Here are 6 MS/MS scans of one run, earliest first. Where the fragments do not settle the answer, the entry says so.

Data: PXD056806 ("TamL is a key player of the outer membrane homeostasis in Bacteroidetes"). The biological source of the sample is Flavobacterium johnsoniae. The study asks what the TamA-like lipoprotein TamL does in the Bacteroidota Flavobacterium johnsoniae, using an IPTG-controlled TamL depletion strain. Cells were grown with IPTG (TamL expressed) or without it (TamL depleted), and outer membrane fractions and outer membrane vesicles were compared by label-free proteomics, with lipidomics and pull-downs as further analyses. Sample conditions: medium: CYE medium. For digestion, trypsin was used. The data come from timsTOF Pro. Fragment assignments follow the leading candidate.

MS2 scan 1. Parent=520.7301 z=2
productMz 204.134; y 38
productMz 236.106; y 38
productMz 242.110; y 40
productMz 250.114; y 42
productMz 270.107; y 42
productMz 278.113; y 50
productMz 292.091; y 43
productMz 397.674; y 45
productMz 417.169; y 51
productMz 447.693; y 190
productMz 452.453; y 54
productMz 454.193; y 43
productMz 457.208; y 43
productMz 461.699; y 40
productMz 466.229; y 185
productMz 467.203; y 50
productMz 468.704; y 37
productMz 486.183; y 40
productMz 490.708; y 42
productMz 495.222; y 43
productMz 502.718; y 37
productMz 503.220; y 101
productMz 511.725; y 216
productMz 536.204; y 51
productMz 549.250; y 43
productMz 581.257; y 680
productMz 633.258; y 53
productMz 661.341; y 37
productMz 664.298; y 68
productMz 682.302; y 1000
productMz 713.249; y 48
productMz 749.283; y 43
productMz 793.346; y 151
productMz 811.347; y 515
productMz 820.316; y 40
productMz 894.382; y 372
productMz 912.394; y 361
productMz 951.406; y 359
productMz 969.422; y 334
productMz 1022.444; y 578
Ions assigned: 204.13 y2; 466.23 y4; 581.26 y5; 682.30 y6; 811.35 y7; 912.39 y8; 969.42 y9; 664.30 y6-H2O; 894.38 y8-H2O; 447.69 y8-H2O^2; 951.41 y9-H2O; 511.73 precursor-H2O^2
Best candidate: AGTQ[Deamidated]TDFDGK
How sure: 99%
Measured neutral mass: 1039.446 Da

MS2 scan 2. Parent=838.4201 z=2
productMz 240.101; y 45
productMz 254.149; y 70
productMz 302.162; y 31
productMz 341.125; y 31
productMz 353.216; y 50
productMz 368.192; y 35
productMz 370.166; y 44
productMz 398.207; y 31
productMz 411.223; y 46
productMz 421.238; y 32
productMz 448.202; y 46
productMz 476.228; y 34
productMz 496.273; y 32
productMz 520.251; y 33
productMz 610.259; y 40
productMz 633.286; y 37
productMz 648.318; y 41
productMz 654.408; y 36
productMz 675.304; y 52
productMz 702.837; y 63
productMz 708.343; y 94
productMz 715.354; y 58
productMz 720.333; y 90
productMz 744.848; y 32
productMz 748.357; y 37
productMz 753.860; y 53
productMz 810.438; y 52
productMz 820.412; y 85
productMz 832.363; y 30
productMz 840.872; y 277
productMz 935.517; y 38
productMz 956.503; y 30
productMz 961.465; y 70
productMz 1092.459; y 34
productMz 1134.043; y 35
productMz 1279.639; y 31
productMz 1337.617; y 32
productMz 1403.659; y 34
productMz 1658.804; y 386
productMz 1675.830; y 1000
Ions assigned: 633.29 y6; 961.47 y9; 702.84 y13^2; 715.35 b7; 744.85 y14-NH3^2; 254.15 b3-H2O; 353.22 b4-H2O; 810.44 b8-H2O; 1675.83 precursor
Best candidate: AVTVTDQLNTNAN[Deamidated]GTR
How sure: 40%
Also possible: AVTVTDQLNTN[Deamidated]ANGTR 5%
Measured neutral mass: 1674.826 Da

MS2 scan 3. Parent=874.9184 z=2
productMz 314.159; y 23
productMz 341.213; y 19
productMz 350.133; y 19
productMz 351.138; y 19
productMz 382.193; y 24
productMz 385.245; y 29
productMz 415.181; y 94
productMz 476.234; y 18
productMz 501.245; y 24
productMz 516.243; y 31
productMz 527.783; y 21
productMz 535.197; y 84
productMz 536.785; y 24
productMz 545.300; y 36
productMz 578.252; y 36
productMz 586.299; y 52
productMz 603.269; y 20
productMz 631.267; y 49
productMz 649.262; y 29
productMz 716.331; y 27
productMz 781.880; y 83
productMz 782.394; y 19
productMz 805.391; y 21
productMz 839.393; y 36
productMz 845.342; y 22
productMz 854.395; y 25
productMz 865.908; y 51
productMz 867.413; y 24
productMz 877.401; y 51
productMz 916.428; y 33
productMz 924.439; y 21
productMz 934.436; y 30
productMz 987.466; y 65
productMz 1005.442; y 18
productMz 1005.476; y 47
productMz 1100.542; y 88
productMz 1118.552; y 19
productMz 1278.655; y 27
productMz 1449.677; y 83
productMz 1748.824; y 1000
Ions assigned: nothing assigned
Best candidate: no peptide assigned
Measured neutral mass: 1747.822 Da

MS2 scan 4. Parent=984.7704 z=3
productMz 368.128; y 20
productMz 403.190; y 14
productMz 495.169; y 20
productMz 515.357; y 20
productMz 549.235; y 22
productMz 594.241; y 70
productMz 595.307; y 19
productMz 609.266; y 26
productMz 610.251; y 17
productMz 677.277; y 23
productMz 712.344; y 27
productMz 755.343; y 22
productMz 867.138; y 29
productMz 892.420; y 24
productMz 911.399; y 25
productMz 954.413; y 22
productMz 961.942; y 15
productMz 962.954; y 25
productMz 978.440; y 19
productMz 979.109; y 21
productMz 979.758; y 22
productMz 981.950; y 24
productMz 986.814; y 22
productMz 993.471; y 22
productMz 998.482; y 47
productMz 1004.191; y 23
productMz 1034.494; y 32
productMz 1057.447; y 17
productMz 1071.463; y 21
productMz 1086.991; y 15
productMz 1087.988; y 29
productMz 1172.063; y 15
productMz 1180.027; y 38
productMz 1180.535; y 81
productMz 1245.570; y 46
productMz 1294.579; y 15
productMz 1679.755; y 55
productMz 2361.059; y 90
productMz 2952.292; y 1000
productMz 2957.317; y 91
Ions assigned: 609.27 y10^2; 1679.76 y14; 911.40 y16^2; 961.94 y17^2; 1086.99 y19^2; 1180.03 y20^2; 594.24 b5; 2952.29 precursor; 1180.54 y20^2 13C
Best candidate: YDVSEWSYTAAGNYKFNDN[Deamidated]MASYVR
How sure: 35%
Also possible: YDVSEWSYTAAGNYKFN[Deamidated]DNMASYVR 30%; YDVSEWSYTAAGN[Deamidated]YKFNDNMASYVR 15%
Measured neutral mass: 2951.289 Da

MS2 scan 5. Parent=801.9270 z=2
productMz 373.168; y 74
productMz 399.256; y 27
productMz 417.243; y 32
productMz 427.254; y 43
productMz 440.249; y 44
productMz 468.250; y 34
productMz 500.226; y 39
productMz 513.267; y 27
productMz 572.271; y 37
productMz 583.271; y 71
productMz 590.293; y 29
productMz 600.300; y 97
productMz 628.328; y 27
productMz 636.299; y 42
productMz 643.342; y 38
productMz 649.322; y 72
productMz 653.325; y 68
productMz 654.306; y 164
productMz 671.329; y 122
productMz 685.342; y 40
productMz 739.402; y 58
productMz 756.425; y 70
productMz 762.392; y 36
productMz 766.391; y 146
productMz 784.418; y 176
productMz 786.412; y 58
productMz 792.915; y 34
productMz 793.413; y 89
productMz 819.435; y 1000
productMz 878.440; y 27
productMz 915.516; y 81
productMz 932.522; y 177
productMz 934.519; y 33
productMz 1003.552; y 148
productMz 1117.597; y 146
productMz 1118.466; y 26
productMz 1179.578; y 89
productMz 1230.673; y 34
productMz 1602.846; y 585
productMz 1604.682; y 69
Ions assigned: 417.24 y3; 819.44 y7; 932.52 y8; 1003.55 y9; 1117.60 y10; 1230.67 y11; 373.17 b4; 600.30 b6; 671.33 b7; 784.42 b8; 468.25 b5-H2O; 583.27 b6-NH3; 653.33 b7-H2O; 654.31 b7-NH3; 643.34 a7; 756.43 a8; 792.92 precursor-H2O^2; 793.41 precursor-NH3^2; 1602.85 precursor
Best candidate: VGTDLNAIPSFAIER
How sure: 90%
Measured neutral mass: 1601.839 Da

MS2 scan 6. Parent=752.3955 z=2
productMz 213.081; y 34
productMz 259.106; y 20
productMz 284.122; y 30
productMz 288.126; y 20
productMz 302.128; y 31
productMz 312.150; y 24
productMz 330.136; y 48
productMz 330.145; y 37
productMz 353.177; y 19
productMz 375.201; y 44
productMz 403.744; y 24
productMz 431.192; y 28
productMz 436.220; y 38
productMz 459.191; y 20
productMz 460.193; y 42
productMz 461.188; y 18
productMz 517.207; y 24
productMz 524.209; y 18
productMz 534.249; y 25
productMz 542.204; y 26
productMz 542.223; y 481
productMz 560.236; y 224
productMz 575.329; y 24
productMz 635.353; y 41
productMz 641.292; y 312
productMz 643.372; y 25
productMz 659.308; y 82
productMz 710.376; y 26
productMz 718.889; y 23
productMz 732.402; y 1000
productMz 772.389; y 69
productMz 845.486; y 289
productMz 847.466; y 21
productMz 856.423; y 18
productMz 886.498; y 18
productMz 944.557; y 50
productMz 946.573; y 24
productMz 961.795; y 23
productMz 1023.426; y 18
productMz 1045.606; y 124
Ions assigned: 375.20 y3; 635.35 y5; 732.40 y6; 845.49 y7; 944.56 y8; 1045.61 y9; 259.11 b2; 330.15 b3; 459.19 b4; 560.24 b5; 659.31 b6; 772.39 b7; 542.22 b5-H2O; 641.29 b6-H2O; 431.19 a4
Best candidate: [Glu->pyro-Glu]-EFAETVIPFIAER
How sure: 75%
Measured neutral mass: 1502.776 Da